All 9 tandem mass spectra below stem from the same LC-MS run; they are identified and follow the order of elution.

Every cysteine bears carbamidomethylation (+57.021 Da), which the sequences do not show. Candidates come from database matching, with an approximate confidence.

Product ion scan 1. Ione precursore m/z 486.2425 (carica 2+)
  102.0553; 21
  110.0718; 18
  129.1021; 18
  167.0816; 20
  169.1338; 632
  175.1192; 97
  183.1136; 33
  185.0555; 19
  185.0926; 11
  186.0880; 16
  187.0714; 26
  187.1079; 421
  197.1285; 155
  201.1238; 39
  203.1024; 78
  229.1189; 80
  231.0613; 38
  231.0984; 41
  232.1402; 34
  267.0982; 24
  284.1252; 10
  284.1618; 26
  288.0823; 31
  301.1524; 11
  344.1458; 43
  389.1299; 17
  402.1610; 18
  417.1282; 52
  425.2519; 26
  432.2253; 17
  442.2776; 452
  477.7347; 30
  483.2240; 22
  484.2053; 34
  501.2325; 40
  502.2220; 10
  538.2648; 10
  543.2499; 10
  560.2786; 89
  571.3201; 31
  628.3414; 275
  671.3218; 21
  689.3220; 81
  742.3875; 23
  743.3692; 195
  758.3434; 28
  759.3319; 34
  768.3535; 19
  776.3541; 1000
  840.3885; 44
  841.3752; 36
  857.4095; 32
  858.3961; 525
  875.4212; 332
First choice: LDN[+0.9840]GEPLGR
Confidence in the match: 99%
Mods: deamidation on N3
Explained peaks:
102.06  immonium E
175.12  y1
201.12  a2
229.12  b2
232.14  y2
284.13  internal GEP
288.08  internal DN[+0.9840]G
344.15  b3
417.13  internal DN[+0.9840]GE
425.25  y4-NH3
442.28  y4
477.73  prec-NH3^2+
571.32  y5
628.34  y6
743.37  y7
840.39  y8-H2O
841.38  y8-NH3
858.40  y8

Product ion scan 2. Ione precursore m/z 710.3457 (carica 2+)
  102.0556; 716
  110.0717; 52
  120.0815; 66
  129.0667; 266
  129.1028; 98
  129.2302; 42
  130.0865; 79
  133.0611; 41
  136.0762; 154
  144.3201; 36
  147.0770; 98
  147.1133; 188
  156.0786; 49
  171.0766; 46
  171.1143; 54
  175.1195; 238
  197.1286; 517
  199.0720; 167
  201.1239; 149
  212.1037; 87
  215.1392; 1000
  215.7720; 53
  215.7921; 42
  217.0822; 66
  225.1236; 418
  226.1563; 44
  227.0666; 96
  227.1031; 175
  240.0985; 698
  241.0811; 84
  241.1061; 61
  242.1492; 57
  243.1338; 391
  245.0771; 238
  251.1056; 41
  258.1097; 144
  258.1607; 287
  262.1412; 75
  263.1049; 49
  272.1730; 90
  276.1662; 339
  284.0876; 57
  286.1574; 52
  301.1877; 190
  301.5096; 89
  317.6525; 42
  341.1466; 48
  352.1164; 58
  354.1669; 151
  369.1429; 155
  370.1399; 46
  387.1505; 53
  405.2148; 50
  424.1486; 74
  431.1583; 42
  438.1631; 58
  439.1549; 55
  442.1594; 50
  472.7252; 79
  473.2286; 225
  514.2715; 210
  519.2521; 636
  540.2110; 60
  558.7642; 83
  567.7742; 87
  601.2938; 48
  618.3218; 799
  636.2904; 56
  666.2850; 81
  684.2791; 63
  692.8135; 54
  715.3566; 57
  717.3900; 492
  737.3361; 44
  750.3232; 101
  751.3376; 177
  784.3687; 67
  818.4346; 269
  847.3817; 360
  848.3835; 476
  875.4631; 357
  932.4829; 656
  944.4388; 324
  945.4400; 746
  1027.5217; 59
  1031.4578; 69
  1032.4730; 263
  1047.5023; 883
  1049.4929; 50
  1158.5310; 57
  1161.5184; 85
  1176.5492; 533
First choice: ELEN[+0.9840]GGTVVNETR at M+1
Confidence in the match: 90%
Mods: deamidation on N4
Explained peaks:
102.06  a1
175.12  y1
201.12  internal TV
215.14  a2
217.08  internal EN[+0.9840]-CO
225.12  b2-H2O
227.07  internal EN[+0.9840]-H2O
243.13  b2
245.08  internal EN[+0.9840]
258.16  y2-H2O
276.17  y2
354.17  b3-H2O
405.21  y3
519.25  y4
601.29  y5-NH3
618.32  y5
684.28  b7-H2O
717.39  y6
818.43  y7
875.46  y8
932.48  y9
1047.50  y10
1158.53  y11-H2O
1176.55  y11

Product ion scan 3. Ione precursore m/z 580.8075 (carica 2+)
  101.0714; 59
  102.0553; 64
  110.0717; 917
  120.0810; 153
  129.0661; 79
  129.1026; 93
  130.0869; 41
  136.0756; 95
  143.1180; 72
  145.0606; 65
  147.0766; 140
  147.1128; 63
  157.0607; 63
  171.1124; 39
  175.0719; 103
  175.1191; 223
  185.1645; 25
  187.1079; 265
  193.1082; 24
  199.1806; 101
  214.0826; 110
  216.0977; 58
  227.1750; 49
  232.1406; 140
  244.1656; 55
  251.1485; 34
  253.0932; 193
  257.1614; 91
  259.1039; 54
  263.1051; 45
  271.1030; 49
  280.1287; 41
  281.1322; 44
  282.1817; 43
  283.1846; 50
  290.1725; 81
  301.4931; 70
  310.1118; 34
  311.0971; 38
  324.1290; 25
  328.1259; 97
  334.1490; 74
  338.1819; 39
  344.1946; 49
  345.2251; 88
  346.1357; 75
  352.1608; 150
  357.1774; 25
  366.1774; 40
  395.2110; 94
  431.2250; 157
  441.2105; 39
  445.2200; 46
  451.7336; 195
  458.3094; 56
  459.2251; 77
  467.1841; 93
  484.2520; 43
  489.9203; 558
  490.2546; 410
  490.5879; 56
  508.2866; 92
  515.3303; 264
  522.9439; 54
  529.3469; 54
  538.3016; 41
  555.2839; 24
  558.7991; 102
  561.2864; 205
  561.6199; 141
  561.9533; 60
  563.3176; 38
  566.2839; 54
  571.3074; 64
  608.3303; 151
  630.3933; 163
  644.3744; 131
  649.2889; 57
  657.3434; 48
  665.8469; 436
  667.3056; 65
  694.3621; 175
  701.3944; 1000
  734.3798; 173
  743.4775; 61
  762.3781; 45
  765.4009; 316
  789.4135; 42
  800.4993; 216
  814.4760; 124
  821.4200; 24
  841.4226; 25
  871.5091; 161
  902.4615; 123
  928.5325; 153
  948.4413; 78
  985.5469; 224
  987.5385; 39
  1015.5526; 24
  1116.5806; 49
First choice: SSGGGIGEGLLGR at M+1
Confidence in the match: 99%
Mods: none
Explained peaks:
102.06  immonium E
147.08  a2
157.06  b2-H2O
175.07  b2
175.12  y1
214.08  b3-H2O
232.14  y2
259.10  internal SGGG
271.10  b4-H2O
328.13  b5-H2O
345.23  y3
346.14  b5
357.18  internal GIGE
431.23  a6
441.21  b6-H2O
458.31  y4
459.23  b6
515.33  y5
571.31  prec-H2O^2+
644.37  y6
701.39  y7
814.48  y8
871.51  y9
985.55  y11

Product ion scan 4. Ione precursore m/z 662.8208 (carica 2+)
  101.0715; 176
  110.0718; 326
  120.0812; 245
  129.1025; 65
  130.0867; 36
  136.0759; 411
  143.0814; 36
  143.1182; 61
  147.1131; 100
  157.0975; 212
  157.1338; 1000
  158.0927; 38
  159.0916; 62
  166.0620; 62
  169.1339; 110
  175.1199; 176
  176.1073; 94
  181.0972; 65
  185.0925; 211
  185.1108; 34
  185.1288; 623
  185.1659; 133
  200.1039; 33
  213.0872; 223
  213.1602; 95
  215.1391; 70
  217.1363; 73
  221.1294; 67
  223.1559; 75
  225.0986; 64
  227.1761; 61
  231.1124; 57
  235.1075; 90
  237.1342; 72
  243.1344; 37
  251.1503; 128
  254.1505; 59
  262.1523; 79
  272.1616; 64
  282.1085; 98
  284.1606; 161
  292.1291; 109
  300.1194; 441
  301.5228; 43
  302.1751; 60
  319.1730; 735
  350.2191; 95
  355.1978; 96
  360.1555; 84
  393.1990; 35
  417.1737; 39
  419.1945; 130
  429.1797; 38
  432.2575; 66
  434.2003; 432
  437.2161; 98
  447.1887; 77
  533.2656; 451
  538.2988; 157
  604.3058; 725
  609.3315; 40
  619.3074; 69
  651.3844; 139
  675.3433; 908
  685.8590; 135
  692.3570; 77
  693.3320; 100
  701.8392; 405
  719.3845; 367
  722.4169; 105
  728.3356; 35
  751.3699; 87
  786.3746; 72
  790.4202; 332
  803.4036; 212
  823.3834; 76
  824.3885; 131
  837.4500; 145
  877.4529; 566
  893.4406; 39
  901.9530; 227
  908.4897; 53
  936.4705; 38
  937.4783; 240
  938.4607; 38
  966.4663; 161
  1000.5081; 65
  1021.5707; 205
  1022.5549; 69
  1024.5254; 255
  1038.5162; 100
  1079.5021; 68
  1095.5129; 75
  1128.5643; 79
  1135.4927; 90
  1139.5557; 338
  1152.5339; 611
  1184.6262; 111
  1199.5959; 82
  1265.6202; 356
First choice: SPDFSAWTAVSR at M+1
Confidence in the match: 99%
Mods: none
Explained peaks:
120.08  immonium F
157.10  a2
158.09  y1-NH3
159.09  immonium W
175.12  y1
185.09  b2
254.15  internal TAV-H2O
262.15  y2
272.16  internal TAV
282.11  b3-H2O
300.12  b3
360.16  internal PDF
419.19  a4
429.18  b4-H2O
432.26  y4
447.19  b4
719.38  y6
790.42  y7
877.45  y8
1024.53  y9
1139.56  y10

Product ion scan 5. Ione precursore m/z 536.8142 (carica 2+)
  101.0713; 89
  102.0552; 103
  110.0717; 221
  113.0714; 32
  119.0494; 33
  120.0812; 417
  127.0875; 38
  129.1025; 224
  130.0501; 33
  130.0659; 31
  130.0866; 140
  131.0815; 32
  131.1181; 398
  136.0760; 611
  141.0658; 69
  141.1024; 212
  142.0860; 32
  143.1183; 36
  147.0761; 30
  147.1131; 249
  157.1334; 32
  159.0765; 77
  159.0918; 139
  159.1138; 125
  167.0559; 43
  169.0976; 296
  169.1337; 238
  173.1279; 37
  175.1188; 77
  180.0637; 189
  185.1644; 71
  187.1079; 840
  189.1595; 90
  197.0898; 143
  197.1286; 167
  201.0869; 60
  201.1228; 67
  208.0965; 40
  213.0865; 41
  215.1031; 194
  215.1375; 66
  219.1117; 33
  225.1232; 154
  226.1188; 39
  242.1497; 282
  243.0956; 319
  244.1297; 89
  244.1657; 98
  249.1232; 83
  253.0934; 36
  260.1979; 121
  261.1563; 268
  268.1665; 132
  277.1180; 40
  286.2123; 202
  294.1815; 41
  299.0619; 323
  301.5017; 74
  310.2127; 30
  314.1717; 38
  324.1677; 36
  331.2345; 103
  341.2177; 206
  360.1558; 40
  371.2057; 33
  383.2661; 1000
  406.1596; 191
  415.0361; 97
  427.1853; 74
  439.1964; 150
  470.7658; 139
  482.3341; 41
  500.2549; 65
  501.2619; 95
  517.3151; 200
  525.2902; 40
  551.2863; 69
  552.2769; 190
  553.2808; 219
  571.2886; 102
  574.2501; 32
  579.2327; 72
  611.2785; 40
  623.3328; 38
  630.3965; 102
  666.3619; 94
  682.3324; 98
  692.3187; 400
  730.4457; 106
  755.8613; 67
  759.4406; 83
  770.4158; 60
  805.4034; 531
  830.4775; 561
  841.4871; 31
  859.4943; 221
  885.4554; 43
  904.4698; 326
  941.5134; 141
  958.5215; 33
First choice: LQAEIWALK at M+1
Confidence in the match: 99%
Mods: none
Explained peaks:
101.07  immonium Q
102.06  immonium E
129.10  y1-H2O
130.09  y1-NH3
147.11  y1
159.09  immonium W
225.12  b2-NH3
242.15  b2
260.20  y2
331.23  y3
470.77  y8-H2O^2+
517.32  y4
630.40  y5
759.44  y6
830.48  y7
941.51  y8-NH3

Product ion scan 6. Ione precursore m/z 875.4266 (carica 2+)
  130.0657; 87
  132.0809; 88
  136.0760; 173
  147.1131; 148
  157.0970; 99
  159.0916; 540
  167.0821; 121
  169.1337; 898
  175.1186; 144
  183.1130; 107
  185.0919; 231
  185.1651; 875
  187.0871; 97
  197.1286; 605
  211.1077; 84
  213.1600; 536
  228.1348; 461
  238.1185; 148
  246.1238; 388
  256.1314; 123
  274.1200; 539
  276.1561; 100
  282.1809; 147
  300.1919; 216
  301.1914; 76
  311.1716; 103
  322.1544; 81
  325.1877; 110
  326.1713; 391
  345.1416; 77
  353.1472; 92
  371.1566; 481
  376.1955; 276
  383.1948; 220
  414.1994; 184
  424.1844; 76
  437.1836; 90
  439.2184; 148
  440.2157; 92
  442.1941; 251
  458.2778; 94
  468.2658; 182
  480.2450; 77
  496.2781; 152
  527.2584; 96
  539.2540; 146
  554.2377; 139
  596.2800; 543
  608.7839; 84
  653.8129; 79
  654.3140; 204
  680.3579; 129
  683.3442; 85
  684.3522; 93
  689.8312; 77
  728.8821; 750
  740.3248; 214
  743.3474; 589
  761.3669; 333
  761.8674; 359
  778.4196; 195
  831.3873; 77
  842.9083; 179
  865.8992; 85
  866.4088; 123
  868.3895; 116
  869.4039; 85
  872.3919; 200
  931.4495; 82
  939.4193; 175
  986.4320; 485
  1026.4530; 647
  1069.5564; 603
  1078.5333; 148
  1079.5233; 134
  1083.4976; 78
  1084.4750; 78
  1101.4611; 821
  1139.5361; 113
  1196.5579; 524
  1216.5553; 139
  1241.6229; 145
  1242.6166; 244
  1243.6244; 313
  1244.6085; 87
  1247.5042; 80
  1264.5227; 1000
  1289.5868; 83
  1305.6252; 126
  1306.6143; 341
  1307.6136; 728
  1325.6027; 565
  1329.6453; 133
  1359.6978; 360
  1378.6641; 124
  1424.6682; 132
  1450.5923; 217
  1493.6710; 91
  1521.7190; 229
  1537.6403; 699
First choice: INPVEGISAQWDYEK at M+1
Confidence in the match: 99%
Mods: none
Explained peaks:
136.08  immonium Y
147.11  y1
159.09  immonium W
211.11  b2-NH3
228.13  b2
276.16  y2
311.17  internal NPV
325.19  b3
326.17  internal PVE
383.19  internal PVEG
439.22  y3
440.22  internal NPVE
496.28  internal PVEGI
740.32  y5
761.37  y13^2+
761.87  y13^2+ M+1
866.41  prec-NH3^2+
868.39  y6
939.42  y7
1026.45  y8
1139.54  y9
1196.56  y10
1325.60  y11
1424.67  y12
1521.72  y13

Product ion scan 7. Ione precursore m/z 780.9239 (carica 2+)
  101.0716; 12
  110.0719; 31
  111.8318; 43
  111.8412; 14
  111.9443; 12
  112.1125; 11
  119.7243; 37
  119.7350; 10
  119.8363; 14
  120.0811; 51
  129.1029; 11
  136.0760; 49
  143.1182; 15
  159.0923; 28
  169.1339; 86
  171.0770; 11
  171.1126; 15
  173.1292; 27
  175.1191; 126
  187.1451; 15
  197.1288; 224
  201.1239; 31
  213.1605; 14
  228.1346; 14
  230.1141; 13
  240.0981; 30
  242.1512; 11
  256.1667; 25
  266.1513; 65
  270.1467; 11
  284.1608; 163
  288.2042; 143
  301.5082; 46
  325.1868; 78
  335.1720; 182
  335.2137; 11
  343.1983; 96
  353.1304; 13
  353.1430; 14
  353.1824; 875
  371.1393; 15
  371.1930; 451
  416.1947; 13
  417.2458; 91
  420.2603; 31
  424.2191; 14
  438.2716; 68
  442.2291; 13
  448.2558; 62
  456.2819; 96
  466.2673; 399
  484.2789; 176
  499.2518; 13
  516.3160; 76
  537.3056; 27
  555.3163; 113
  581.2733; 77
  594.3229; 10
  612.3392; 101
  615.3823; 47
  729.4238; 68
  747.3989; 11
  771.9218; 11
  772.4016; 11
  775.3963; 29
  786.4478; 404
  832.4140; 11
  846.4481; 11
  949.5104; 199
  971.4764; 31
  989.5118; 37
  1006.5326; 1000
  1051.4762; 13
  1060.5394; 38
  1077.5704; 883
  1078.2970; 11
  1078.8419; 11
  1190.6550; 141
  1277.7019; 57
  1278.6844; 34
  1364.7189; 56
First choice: [+26.0157]-LGSSLAGYGNVVELR
Confidence in the match: 90%
Mods: an acetaldehyde adduct on the N-terminus
Explained peaks:
112.11  a1
136.08  immonium Y
169.13  a2
173.13  internal SL-CO
175.12  y1
197.13  b2
201.12  internal SL
242.15  internal LAG
256.17  a3
266.15  b3-H2O
284.16  b3
288.20  y2
343.20  a4
353.18  b4-H2O
371.19  b4
417.25  y3
442.23  internal NVVE
456.28  a5
466.27  b5-H2O
484.28  b5
516.32  y4
537.31  b6-H2O
555.32  b6
594.32  b7-H2O
612.34  b7
615.38  y5
729.42  y6
771.92  prec-H2O^2+
775.40  b8
786.45  y7
832.41  b9
949.51  y8
989.51  y9-NH3
1006.53  y9
1060.54  y10-NH3
1077.57  y10
1190.66  y11
1364.72  y13

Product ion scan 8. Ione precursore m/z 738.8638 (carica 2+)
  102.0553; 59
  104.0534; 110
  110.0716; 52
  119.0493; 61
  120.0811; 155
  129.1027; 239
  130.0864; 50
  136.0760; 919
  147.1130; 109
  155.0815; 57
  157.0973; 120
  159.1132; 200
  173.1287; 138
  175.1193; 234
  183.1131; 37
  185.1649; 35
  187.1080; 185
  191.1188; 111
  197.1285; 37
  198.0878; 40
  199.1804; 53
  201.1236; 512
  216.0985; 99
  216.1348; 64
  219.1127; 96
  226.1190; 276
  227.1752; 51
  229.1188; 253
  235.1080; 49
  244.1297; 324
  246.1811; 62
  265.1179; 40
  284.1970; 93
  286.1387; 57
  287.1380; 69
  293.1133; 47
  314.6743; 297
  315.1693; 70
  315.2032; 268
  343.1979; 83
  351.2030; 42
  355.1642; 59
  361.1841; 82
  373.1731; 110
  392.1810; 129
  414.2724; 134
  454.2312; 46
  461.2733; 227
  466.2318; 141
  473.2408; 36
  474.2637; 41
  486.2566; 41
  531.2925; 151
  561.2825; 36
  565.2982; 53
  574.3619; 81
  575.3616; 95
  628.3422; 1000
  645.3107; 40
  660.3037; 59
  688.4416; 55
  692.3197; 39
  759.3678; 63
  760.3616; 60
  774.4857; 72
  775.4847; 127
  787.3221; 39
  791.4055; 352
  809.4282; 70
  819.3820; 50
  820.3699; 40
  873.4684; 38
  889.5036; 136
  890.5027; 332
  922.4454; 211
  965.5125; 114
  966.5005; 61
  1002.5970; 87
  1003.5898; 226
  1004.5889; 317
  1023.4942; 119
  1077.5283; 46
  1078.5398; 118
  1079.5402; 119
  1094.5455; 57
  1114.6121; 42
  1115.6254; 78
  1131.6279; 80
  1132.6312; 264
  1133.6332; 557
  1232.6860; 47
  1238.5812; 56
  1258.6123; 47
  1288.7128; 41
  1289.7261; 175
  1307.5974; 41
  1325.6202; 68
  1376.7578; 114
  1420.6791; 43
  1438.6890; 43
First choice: AFYEGVMLVDGFK at M+1
Confidence in the match: 90%
Mods: none
Explained peaks:
102.06  immonium E
104.05  immonium M
120.08  immonium F
129.10  y1-H2O
130.09  y1-NH3
136.08  immonium Y
147.11  y1
191.12  a2
219.11  b2
351.20  y3
466.23  y4
565.30  y5
791.41  y7-H2O
809.43  y7
965.51  y9
1077.53  y10-NH3
1078.54  y10-NH3 M+1
1079.54  y10-NH3 M+2
1094.55  y10

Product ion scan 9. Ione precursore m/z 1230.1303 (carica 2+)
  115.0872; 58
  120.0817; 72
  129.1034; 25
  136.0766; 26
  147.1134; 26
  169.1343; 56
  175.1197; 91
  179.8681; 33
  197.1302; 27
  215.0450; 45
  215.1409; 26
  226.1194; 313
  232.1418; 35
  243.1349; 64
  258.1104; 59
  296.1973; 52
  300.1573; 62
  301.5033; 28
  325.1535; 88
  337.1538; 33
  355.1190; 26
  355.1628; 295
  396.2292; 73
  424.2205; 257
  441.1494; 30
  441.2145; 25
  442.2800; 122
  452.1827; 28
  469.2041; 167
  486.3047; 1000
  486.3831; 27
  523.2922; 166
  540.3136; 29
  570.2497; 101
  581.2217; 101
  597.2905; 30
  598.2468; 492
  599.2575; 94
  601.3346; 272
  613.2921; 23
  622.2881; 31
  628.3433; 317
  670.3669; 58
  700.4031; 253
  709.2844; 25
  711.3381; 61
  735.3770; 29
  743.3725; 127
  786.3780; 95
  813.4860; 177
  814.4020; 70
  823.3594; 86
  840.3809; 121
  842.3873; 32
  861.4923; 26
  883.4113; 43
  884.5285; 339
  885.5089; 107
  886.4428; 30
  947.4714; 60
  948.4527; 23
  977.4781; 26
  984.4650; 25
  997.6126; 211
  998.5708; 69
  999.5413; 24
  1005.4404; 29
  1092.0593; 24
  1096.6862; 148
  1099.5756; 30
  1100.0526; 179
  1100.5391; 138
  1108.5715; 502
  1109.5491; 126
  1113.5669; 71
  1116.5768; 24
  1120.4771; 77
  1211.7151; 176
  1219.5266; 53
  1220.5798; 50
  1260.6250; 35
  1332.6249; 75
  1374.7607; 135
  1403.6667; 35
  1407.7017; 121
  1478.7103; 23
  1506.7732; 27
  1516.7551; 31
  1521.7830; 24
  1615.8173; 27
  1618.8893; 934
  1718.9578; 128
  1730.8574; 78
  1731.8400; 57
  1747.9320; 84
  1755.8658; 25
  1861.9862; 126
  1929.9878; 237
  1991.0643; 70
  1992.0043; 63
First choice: IEPQENEPFYDVIAIVDPLTR at M+1
Confidence in the match: 99%
Mods: none
Explained peaks:
120.08  immonium F
136.08  immonium Y
175.12  y1
215.14  a2
226.12  internal PQ
243.13  b2
258.11  internal QE
337.15  internal EPQ-H2O
355.16  internal EPQ
469.20  internal PQEN
486.30  y4
597.29  b5
598.25  internal PQENE
601.33  y5
622.29  internal PFYDV
700.40  y6
711.34  b6
735.38  internal PFYDVI
813.49  y7
823.36  b7-NH3
840.38  b7
884.53  y8
997.61  y9
1096.69  y10
1099.58  y19-H2O^2+
1100.05  y19-NH3^2+
1108.57  y19^2+
1211.72  y11
1374.76  y12
1618.89  y14
1747.93  y15
1861.99  y16

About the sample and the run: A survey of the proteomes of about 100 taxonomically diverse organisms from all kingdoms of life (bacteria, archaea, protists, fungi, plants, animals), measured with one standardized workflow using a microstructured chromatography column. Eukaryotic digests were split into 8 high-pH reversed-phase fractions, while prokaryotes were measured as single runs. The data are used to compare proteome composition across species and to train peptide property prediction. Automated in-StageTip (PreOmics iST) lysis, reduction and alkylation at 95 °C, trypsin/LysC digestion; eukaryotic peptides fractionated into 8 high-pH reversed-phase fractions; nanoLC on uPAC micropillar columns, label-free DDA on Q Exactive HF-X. Recorded for this sample: organism: Gallus gallus; fraction: high-pH fraction 7. The enzyme used for digestion was trypsin. Fragmentation: HCD.